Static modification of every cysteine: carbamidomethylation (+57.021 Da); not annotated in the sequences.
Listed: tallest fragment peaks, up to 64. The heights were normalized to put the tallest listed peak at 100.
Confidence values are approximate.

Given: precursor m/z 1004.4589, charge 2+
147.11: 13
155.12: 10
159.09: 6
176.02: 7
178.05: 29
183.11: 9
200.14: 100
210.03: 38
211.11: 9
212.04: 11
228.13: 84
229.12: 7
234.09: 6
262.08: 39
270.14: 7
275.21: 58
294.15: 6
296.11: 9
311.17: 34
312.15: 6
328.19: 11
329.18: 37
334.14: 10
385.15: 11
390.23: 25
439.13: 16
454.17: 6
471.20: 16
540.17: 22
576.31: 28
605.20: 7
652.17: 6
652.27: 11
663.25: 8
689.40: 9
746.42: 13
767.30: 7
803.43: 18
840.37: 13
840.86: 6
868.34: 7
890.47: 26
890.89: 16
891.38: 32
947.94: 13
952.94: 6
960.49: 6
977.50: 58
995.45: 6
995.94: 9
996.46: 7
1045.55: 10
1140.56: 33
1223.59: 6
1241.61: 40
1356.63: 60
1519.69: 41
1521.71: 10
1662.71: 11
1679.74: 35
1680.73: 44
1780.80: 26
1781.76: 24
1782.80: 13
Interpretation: NLTCYDTYSSGGLWDKK (confident, 99%)
Elemental formula: C88H130N22O30S
Calculated monoisotopic mass: 2006.9044 Da
Matched intensity: 78%
Backbone bonds with an ion: 15 of 16
From protein: Large ribosomal subunit protein uL22c (rpl22, P56795)
Organism: Arabidopsis thaliana
Observed mass: 2006.903 Da
Residues the ladder does not order: N1-L2
Explained peaks:
147.11,y1
159.09,imm(W)
200.14,a2
211.11,b2-17
228.13,b2
234.09,internal-TC-28
262.08,internal-TC
275.21,y2
311.17,b3-18
312.15,b3-17
329.18,b3
390.23,y3
439.13,internal-CYD
471.20,b4-18
540.17,internal-TCYD
576.31,y4
652.27,b5
689.40,y5
746.42,y6
767.30,b6
803.43,y7
840.37,y14(2+)
868.34,b7
890.47,y8
890.89,y15(2+)
891.38,y15(2+) 13C
977.50,y9
995.45,p-18(2+)
995.94,p-17(2+)
1140.56,y10
1223.59,y11-18
1241.61,y11
1356.63,y12
1519.69,y13
1662.71,y14-17
1679.74,y14
1680.73,y14 13C
1780.80,y15

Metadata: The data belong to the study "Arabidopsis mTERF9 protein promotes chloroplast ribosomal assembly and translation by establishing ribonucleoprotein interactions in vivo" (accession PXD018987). Biological source: Arabidopsis thaliana. Instrument = Q Exactive.